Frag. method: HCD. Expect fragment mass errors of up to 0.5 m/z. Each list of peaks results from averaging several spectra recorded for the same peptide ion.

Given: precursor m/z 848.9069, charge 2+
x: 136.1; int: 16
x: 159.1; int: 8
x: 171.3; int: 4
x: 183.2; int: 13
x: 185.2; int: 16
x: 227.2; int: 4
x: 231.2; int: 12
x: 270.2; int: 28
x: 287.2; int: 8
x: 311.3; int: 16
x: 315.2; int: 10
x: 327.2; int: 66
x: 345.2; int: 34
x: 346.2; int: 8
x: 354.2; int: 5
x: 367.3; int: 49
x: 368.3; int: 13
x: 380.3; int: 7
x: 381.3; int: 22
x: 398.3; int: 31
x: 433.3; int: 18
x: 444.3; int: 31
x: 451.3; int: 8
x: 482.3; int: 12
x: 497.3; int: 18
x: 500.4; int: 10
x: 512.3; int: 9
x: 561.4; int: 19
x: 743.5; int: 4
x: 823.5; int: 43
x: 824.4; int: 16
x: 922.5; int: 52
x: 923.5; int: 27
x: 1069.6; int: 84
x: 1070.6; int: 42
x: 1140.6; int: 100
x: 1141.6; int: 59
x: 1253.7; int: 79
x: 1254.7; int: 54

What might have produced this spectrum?
* GGETVIAFVEDPDGYK: near certain, 99%

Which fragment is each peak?
y3 (367.3), y4 (482.3), y7 (823.5), y8 (922.5), y9 (1069.6), y10 (1140.6), y11 (1253.7), b4 (345.2), b5 (444.3), y5-H2O (561.4), b3-NH3 (227.2), b4-H2O (327.2), Y immonium (136.1), y3 isotope (368.3), y7 isotope (824.4), y8 isotope (923.5), y9 isotope (1070.6), y10 isotope (1141.6), y11 isotope (1254.7)

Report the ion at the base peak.
What appears at m/z 1140.6 is y10, namely the last 10 residues (AFVEDPDGYK), charge 1+.

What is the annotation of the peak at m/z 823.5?
m/z 823.5: y7, the last 7 residues (EDPDGYK), charge 1+.